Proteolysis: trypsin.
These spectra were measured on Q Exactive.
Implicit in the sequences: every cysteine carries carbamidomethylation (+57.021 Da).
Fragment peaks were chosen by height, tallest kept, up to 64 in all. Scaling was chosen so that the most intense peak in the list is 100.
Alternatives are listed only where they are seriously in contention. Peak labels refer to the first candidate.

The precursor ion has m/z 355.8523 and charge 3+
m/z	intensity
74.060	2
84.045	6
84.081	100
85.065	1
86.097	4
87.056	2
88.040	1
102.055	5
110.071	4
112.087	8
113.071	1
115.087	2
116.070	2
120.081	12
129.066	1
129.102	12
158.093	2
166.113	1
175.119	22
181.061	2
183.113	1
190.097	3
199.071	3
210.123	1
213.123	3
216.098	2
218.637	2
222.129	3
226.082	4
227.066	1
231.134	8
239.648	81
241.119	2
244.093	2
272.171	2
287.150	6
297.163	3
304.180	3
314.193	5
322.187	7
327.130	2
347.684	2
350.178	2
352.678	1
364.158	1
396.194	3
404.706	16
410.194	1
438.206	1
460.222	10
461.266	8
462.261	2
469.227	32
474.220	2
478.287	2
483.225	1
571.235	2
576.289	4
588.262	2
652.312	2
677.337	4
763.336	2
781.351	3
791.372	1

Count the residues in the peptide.
8 residues long.

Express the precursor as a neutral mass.
1064.535 Da = 3 × (m/z − 1.00728).

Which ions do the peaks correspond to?
y1 = 175.12 | y2(2+) = 166.11 | y3 = 478.29 | y3(2+) = 239.65 | y4(2+) = 297.16 | y5(2+) = 347.68 | y6(2+) = 404.71 | y7(2+) = 469.23 | b5 = 588.26 | y1-NH3 = 158.09 | y2-NH3 = 314.19 | y3-NH3 = 461.27 | y3-NH3(2+) = 231.13 | y4-NH3 = 576.29 | y5-NH3 = 677.34 | y6-NH3 = 791.37 | y6-NH3(2+) = 396.19 | y7-H2O(2+) = 460.22 | b2-NH3 = 241.12 | b5-NH3 = 571.24 | p-NH3(3+) = 350.18 | internal NT = 216.10 | internal EN-H2O = 226.08 | internal EN = 244.09 | imm T = 74.06 | imm E-H2O = 84.05 | imm K-NH3 = 84.08 | imm N = 87.06 | imm D = 88.04 | imm E = 102.06 | imm R-NH3 = 112.09 | imm F = 120.08

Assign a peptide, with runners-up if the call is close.
KENTDFRR (high, 99%)

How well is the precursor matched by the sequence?
We calculate m/z 355.8527, so the error is -1.2 ppm.

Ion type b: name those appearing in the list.
b5.